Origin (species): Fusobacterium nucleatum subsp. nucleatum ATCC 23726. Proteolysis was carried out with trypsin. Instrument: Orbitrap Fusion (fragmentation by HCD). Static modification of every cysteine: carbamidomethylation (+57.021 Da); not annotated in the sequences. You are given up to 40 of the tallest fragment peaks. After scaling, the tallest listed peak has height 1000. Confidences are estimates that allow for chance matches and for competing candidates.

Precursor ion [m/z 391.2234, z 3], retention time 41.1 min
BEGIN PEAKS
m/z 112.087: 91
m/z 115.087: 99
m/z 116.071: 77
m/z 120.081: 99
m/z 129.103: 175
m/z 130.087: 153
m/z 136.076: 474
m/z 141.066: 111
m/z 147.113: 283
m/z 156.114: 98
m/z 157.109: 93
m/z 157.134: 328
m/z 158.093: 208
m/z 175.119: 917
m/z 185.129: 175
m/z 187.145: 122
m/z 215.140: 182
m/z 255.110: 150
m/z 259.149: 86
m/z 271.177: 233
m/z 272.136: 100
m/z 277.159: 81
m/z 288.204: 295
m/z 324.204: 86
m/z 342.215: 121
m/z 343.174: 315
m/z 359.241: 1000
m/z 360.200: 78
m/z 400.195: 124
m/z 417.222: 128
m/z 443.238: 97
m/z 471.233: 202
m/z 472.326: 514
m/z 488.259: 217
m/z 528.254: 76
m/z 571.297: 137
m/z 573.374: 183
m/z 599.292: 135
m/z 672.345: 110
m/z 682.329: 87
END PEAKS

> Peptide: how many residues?
It has 10 residues.

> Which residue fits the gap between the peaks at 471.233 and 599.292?
A residue mass of 128.059, that of glutamine (Q), matches the observed gap of 128.059.

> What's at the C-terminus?
Arginine, i.e. R.

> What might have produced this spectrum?
ADRQQTLAIR [secure]

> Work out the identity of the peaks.
  112.087 immonium R-NH3
  157.109 y1-H2O
  157.134 internal-LA-CO
  158.093 y1-NH3
  175.119 y1
  185.129 internal-LA
  187.145 internal-TL-CO
  215.140 internal-TL
  271.177 y2-NH3
  272.136 internal-DR
  288.204 y2
  342.215 y3-NH3
  343.174 b3
  359.241 y3
  400.195 internal-DRQ
  443.238 a4
  471.233 b4
  472.326 y4
  528.254 internal-DRQQ
  571.297 a5
  573.374 y5
  599.292 b5
  682.329 b6-H2O

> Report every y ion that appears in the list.
y1, y2, y3, y4 and y5.

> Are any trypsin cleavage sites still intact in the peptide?
1 left uncut: after R3.

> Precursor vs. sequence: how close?
Against the calculated m/z of 391.2229, the error is +1.2 ppm.